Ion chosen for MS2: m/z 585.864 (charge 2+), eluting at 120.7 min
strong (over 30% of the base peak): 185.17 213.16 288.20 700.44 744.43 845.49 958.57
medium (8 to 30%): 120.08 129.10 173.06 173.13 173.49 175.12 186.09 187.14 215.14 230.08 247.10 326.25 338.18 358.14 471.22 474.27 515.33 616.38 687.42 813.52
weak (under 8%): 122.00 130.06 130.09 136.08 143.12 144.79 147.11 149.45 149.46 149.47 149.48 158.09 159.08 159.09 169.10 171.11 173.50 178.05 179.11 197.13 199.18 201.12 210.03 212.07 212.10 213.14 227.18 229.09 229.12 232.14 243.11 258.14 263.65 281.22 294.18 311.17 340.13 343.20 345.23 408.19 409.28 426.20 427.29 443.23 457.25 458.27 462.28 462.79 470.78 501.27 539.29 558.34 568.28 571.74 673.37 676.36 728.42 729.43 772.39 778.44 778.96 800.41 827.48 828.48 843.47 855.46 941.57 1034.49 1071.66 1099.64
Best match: VLITGATGLLGR (very strong, 99%)
Chemical formula: C52H95N15O15; Calculated mass: 1169.7132 Da; Explained intensity: 50%; Cleavages seen: 10 of 11; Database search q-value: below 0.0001; From protein: Methionine adenosyltransferase 2 subunit beta (Mat2b, Q99LB6); Position in protein: 31-42; Protein's organism: Mus musculus; Neutral mass: 1169.713 Da
Interpreted peaks:
| m/z | ion |
|---|---|
| 845.49 | y9 |
| 213.16 | b2 |
| 744.43 | y8 |
| 185.17 | a2 |
| 958.57 | y10 |
| 616.38 | y6 |
| 515.33 | y5 |
| 175.12 | y1 |
| 687.42 | y7 |
| 215.14 | int IT |
| 187.14 | int IT-CO |
| 326.25 | b3 |
| 199.18 | int LI-CO |
| 227.18 | int LI |
| 470.78 | y10-H2O^2+ |
| 1071.66 | y11 |
| 345.23 | y3 |
| 232.14 | y2 |
| 427.29 | b4 |
| 158.09 | y1-NH3 |
| 827.48 | y9-H2O |
| 409.28 | b4-H2O |
| 197.13 | int IT-H2O |
| 159.08 | int TG |
| 171.11 | int GL |
| 143.12 | int GL-CO |

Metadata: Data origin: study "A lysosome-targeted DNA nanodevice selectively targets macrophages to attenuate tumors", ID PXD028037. Species of origin: Mus musculus. Peptides were generated by digestion with trypsin. Acquisition details: instrument Orbitrap Fusion Lumos, fragmentation HCD.